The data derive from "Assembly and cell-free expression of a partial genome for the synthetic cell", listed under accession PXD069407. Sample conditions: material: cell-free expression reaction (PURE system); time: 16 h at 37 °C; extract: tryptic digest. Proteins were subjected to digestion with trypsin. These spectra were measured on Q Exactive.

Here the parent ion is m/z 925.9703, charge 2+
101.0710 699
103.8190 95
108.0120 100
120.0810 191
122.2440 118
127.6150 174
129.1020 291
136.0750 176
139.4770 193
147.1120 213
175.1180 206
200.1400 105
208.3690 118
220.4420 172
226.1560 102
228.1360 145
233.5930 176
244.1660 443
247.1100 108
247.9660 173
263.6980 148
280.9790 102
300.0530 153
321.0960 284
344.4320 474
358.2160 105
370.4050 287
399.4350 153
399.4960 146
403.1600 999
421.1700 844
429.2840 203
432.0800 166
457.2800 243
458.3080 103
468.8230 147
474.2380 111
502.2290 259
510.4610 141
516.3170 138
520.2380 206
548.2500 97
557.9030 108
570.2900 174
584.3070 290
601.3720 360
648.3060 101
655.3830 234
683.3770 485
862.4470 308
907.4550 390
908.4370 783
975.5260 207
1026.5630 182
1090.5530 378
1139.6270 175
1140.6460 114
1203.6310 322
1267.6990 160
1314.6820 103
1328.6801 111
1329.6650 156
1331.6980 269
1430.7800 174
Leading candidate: EYQVQLDIAM(+15.99)QSGKPK [very high, 99%]
Chemical formula: C80H131N21O27S
Calculated mass: 1849.9244 Da
Error: +0.9 ppm
Matched intensity: 45%
Backbone bonds with an ion: 10 of 15
Source protein: Elongation factor Ts (tsf, P0A6P3)
Location: 194-209
Precursor neutral mass: 1849.926 Da
Stretches of unproven order: E1-Q3, A9-Q11, G13-K14
Labelled peaks: 101.07 = Imm-Q, 129.10 = y1-H2O, 136.08 = Imm-Y, 147.11 = y1, 226.16 = y2-H2O, 244.17 = y2, 403.16 = b3-H2O, 421.17 = b3, 429.28 = y4, 502.23 = b4-H2O, 516.32 = y5, 520.24 = b4, 648.31 = b5, 862.45 = y8, 975.53 = y9, 1026.56 = y10-CH4SO, 1090.55 = y10, 1203.63 = y11, 1267.70 = y12-CH4SO, 1314.68 = y12-NH3, 1331.70 = y12, 1430.78 = y13